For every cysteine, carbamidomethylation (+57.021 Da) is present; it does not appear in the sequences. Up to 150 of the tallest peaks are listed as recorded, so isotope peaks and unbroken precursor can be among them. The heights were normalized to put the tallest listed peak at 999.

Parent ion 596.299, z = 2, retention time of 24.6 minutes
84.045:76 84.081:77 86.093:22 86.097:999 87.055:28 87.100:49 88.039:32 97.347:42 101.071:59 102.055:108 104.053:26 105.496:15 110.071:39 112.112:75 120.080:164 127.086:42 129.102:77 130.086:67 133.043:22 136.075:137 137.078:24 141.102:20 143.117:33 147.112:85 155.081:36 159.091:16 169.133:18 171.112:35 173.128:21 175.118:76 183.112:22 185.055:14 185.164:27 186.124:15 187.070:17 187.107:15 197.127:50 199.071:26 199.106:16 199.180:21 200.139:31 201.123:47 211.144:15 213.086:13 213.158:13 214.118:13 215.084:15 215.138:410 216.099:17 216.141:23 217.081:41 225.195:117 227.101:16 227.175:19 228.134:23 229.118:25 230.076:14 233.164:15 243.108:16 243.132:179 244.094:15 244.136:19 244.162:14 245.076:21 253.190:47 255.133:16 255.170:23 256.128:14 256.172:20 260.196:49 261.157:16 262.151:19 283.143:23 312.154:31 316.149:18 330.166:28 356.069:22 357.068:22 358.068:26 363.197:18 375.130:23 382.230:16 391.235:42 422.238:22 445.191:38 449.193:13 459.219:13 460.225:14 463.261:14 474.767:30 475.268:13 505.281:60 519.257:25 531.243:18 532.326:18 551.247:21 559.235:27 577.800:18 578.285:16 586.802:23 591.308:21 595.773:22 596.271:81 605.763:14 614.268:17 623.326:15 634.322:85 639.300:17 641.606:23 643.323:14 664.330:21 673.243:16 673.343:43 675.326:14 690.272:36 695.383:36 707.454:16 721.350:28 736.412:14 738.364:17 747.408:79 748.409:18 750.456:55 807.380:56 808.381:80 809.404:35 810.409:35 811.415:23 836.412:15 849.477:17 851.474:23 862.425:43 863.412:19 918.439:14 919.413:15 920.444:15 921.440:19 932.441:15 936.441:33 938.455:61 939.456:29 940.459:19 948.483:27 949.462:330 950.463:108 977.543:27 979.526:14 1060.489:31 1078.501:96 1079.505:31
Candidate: LESDIENMLK (firm, 99%)
Modified residues: none | Chemical formula: C50H86N12O19S | Bonds covered: 9 of 9 | Precursor neutral mass: 1190.583 Da | Residues whose order the peaks leave open: none
Identified fragments: 84.045 Imm-E-18, 84.081 Imm-K-17, 86.097 Imm-L/I, 87.055 Imm-N, 87.100 Imm-L/I 13C, 88.039 Imm-D, 102.055 Imm-E, 104.053 Imm-M, 129.102 y1-18, 130.086 y1-17, 147.112 y1, 199.071 ES-18 internal, 201.123 DI-28 internal, 215.138 a2, 216.099 EN-28 internal, 216.141 a2 13C, 217.081 ES internal, 229.118 DI internal, 243.132 b2, 244.094 EN internal, 244.136 b2 13C, 260.196 y2, 312.154 b3-18, 316.149 SDI internal, 330.166 b3, 375.130 ENM internal, 391.235 y3, 445.191 b4, 505.281 y4, 531.243 y9-17^2+, 634.322 y5, 747.408 y6, 748.409 y6 13C, 862.425 y7, 932.441 y8-17, 949.462 y8, 950.463 y8 13C, 1060.489 y9-18, 1078.501 y9, 1079.505 y9 13C

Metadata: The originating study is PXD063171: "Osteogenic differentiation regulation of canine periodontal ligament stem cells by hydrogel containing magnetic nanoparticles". The origin of the sample is Canis lupus lupus. The sample: material: periodontal ligament stem cells. Protein digestion was performed with trypsin. Recorded on Q Exactive.